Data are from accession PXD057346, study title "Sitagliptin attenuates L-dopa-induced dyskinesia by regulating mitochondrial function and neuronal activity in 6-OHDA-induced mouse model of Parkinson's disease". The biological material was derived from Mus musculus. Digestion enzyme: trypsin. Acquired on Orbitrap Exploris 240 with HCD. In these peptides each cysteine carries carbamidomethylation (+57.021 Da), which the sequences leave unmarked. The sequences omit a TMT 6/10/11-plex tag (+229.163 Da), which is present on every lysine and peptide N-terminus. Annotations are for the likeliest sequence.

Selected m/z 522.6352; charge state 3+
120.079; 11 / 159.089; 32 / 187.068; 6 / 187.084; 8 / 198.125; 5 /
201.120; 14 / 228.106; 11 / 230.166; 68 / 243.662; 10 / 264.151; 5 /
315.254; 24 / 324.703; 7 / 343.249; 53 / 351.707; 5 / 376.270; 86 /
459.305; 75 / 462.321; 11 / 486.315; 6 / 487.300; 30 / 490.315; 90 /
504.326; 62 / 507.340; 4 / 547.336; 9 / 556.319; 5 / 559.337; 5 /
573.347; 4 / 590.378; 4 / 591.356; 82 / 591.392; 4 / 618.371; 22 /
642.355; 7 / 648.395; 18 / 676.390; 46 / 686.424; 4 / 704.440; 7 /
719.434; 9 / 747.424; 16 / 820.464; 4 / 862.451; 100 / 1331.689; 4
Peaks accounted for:
Imm-F	120.079
Imm-W	159.089
internal AD	187.068
internal LS	201.120
cleaved tag	230.166
a1	315.254
b1	343.249
y1	376.270
a2	462.321
y2-18	486.315
y2-17	487.300
b2	490.315
y2	504.326
y3-18	573.347
y3	591.356
a3	648.395
b3	676.390
y4-18	686.424
y4	704.440
a4	719.434
b4	747.424
b5	862.451
Top candidate: LFWADLSQK (prob. 0.99)
PTMs: only the fixed ones
Formula: C69[13C]8H118N14[15N]2O18
Calculated monoisotopic mass: 1564.9019 Da
Precursor mass error: -11.6 ppm
Bond coverage: 8 of 8
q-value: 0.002
Protein match: Very low-density lipoprotein receptor (Vldlr, P98156)
Organism: Mus musculus